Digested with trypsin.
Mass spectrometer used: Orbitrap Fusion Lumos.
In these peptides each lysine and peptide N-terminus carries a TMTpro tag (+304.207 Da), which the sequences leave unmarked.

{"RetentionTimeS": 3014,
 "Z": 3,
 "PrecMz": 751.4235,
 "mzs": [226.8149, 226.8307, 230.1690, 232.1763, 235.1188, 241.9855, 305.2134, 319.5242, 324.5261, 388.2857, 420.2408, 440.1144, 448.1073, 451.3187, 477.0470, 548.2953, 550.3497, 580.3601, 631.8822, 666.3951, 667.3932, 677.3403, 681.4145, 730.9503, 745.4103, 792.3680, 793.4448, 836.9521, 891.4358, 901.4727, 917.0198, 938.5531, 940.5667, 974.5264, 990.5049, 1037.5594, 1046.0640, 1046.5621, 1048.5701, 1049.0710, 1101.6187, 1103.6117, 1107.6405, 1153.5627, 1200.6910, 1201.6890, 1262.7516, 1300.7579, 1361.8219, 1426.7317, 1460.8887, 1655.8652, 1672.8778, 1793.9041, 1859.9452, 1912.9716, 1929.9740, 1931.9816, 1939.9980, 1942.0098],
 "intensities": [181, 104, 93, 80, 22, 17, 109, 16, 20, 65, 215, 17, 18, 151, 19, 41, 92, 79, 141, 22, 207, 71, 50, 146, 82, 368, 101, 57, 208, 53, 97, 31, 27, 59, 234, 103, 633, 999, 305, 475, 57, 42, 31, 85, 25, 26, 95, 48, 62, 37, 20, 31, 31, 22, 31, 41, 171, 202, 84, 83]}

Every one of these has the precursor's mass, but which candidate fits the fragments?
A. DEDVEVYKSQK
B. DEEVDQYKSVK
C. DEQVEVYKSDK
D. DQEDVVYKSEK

Choice D, DQEDVVYKSEK.

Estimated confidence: 0.99
Annotation:
* 792.3680 = b4
* 990.5049 = b6
* 420.2408 = b1
* 891.4358 = b5
* 667.3932 = y3
* 451.3187 = y1
* 730.9503 = y7++
* 631.8822 = y5++
* 305.2134 = tag ion
* 793.4448 = b8++
* 917.0198 = y10++
* 1262.7516 = y5
* 550.3497 = y4++
* 1153.5627 = b7
* 745.4103 = parent-H2O+++
* 580.3601 = y2
* 677.3403 = b3
* 1361.8219 = y6
* 836.9521 = b9++
* 901.4727 = b10++
* 681.4145 = y6++
* 548.2953 = b2
* 1655.8652 = b9-NH3
* 1460.8887 = y7